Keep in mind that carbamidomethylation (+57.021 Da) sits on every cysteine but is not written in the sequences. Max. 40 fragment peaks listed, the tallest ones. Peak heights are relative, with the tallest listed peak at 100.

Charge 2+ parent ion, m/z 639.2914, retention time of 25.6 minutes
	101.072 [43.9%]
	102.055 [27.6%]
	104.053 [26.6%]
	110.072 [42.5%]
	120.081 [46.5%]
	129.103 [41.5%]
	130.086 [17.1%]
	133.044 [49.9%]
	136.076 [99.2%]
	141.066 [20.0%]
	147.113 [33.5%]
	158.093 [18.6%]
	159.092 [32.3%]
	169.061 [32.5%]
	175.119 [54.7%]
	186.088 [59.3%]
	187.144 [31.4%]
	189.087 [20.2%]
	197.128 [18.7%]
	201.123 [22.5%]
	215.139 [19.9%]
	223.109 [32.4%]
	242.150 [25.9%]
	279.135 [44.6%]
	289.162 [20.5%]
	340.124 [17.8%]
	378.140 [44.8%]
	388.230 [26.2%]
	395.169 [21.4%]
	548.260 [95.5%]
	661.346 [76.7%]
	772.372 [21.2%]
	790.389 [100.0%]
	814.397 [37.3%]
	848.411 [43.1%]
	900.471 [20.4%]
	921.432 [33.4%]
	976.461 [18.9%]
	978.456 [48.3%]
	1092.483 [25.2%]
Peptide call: ANNGMEICVNR
Confidence: 99%
Not ruled out: -
PTMs: only the fixed ones
Molecular formula: C49H84N18O18S2
Theoretical neutral mass: 1276.5652 Da
Matched intensity: 49%
Cleavages seen: 9 of 10
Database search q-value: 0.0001
Neutral mass: 1276.568 Da
Residues whose order the peaks leave open: A1-N2
Peaks accounted for:
- 102.06: imm. E
- 104.05: imm. M
- 133.04: imm. C(cam)
- 158.09: a2
- 169.06: b2-NH3
- 175.12: y1
- 186.09: b2
- 289.16: y2
- 340.12: b4-NH3
- 388.23: y3
- 548.26: y4
- 661.35: y5
- 772.37: y6-H2O
- 790.39: y6
- 921.43: y7
- 978.46: y8
- 1092.48: y9

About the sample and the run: Peptides were produced with trypsin as the protease. Fragmentation mode: HCD.